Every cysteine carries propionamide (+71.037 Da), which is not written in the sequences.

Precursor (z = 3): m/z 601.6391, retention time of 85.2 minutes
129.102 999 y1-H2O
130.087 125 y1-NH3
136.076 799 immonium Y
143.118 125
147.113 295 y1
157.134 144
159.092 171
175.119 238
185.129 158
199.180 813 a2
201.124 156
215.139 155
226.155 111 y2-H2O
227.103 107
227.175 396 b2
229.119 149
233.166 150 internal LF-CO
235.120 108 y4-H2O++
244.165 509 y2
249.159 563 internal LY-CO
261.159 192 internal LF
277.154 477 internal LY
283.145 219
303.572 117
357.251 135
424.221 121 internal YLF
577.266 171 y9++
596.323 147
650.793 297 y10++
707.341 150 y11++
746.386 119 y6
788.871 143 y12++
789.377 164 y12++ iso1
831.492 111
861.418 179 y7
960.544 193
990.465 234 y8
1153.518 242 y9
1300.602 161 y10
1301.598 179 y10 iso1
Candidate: ILYLFYEDMKENPK (confidence 99%)
Theoretical neutral mass: 1801.8961 Da | Explained intensity: 77% | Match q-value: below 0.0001

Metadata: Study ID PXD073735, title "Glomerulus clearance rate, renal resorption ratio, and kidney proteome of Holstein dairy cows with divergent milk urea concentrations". This sample is of Bos taurus origin. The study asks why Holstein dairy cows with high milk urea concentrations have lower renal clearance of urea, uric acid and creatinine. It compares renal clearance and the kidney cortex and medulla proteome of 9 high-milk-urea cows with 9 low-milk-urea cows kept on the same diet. Sample conditions: strain: German Holstein; material: kidney cortex and medulla; medium: total mixed ration, 15% crude protein. Protein digestion was performed with trypsin. Spectra from Q Exactive HF.